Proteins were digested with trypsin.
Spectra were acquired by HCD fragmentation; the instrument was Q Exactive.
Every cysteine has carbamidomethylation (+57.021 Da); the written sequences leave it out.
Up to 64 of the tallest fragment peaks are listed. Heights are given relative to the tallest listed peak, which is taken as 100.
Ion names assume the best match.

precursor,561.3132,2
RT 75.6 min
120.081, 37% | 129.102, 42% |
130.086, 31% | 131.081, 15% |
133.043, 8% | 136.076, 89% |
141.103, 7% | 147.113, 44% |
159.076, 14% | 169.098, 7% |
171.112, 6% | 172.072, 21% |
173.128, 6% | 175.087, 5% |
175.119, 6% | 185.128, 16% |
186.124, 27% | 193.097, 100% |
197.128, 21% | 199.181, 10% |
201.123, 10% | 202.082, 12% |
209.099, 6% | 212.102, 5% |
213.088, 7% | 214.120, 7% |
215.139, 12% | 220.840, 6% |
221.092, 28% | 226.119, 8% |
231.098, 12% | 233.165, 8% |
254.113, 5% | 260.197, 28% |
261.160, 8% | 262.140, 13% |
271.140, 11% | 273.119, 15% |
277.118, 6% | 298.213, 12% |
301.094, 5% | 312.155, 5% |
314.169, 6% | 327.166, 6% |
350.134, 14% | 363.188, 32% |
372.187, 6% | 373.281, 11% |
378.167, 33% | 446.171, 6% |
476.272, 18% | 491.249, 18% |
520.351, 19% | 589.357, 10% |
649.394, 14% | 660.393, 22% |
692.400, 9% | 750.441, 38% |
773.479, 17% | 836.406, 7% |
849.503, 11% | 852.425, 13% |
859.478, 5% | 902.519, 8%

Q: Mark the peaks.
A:
* 120.081 = F immonium
* 129.102 = y1-H2O
* 130.086 = y1-NH3
* 131.081 = a2
* 147.113 = y1
* 159.076 = b2
* 260.197 = y2
* 273.119 = b3
* 372.187 = b4
* 373.281 = y3
* 378.167 = int TEF
* 491.249 = int TEFL
* 520.351 = y4
* 649.394 = y5
* 750.441 = y6
* 849.503 = y7

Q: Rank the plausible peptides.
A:
1) ASNVTEFLIK (99%)

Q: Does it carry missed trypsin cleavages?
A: Count: 0.